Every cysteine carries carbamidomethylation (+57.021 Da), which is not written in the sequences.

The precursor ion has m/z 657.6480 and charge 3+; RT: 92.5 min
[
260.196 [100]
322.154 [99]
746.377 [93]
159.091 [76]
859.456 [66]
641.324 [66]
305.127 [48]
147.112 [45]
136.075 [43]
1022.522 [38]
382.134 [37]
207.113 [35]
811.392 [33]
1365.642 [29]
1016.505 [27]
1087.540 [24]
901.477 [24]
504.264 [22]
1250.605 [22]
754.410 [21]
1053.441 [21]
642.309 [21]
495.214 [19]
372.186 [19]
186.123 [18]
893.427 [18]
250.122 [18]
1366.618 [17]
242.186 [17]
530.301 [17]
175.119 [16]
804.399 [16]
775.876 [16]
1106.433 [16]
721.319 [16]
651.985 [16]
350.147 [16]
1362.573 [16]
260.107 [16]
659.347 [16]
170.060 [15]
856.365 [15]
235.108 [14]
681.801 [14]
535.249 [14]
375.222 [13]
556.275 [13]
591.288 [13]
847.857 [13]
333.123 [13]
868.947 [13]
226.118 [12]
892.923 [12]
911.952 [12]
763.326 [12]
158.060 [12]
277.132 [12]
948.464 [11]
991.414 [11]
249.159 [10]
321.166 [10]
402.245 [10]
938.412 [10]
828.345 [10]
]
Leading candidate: WYAGKDYADFLHEDLK (99%)
Elemental formula: C93H127N21O27
Calculated monoisotopic mass: 1969.9210 Da
Intensity explained: 59%
Backbone bonds with an ion: 14 of 15
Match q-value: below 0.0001
Protein: Small ribosomal subunit protein uS3 (rpsC, A0ABM5M3U0)
Protein's organism: Bacillus atrophaeus
Neutral mass: 1969.922 Da
Residues the ladder does not order: G4-K5
Peak labels: 136.075: imm. Y, 147.112: y1, 159.091: imm. W, 186.123: internal-GK, 207.113: internal-YA-CO, 235.108: internal-YA, 242.186: y2-H2O, 260.196: y2, 321.166: y5(2+), 322.154: a2, 350.147: b2, 372.186: internal-AGKD, 375.222: y3, 382.134: internal-HED, 504.264: y4, 641.324: y5, 721.319: b6, 754.410: y6, 775.876: y13(2+), 811.392: y14(2+), 847.857: b14-NH3(2+), 856.365: b14(2+), 892.923: y15(2+), 893.427: y15(2+) iso1, 901.477: y7, 938.412: b8-NH3, 1016.505: y8, 1053.441: b9-NH3, 1087.540: y9, 1250.605: y10, 1365.642: y11

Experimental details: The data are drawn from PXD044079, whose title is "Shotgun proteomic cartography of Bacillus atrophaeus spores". Material from Bacillus atrophaeus ATCC 9372 was analysed. Sample details: strain: ATCC 9372; material: spores; extract: SDS-PAGE single band, trypsin digest. Cleavage enzyme: trypsin. Instrument used: Q Exactive HF.